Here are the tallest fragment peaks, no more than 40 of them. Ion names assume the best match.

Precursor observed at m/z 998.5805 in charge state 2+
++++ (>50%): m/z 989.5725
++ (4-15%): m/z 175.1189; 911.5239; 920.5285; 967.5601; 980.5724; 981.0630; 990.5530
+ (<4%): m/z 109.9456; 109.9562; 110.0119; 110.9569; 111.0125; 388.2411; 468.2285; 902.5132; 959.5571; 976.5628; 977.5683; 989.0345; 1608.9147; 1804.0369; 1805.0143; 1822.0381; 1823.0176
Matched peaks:
175.1189 y1 +R
388.2411 y3 +GR
1608.9147 b15
1822.0381 b17 +GR
911.5239 b17 2+
1804.0369 b17-H2O
1805.0143 b17-NH3
902.5132 b17-H2O 2+
989.5725 p-H2O 2+
Interpretation: MKTALPTIGIRPTIDGRR, 0.60

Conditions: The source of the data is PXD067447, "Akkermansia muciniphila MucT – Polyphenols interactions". Sample organism: Akkermansia muciniphila ATCC BAA-835. Conditions of this sample: strain: MucT (ATCC BAA-835); material: cells; medium: basal medium; treatment: vehicle control; time: 12 h. Digestion enzyme: trypsin. Acquisition: HCD on Orbitrap Exploris 480.